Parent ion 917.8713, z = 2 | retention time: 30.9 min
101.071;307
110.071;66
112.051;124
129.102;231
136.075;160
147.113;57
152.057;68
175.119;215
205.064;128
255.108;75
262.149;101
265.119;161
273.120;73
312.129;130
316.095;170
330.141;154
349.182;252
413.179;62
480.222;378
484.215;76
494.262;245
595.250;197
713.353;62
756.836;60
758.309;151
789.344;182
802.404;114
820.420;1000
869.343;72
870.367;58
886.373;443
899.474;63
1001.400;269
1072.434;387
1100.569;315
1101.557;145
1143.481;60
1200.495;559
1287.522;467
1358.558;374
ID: GSQGM(+15.99)ASGAADQYDMSSR
Probability correct: 99%
Could also be: none
Theoretical neutral mass: 1833.7258 Da
Explained intensity: 62%
Bonds covered: 15 of 17
Protein: Signal recognition particle subunit SRP72 (Srp72, Q5BHY9)
Location: 596-613
Measured neutral mass: 1833.728 Da
Peak annotations:
ion	m/z
y(1)	175.119
y(2)	262.149
y(3)	349.182
y(4)	480.222
y(5)	595.250
y(6)	758.309
y(7)	886.373
y(8)	1001.400
y(9)	1072.434
y(10)	1143.481
y(11)	1200.495
y(12)	1287.522
y(13)	1358.558
b(3)	273.120
b(4)	330.141
y(7)-17	869.343
b(3)-18	255.108
b(4)-18	312.129
b(5)-64	413.179
b(6)-64	484.215
int GM(+15.99)	205.064
Q immonium	101.071
Y immonium	136.075

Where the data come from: The sample was obtained from Drosophila melanogaster. Proteolytic enzyme: trypsin. Recorded with HCD fragmentation (instrument: Q Exactive).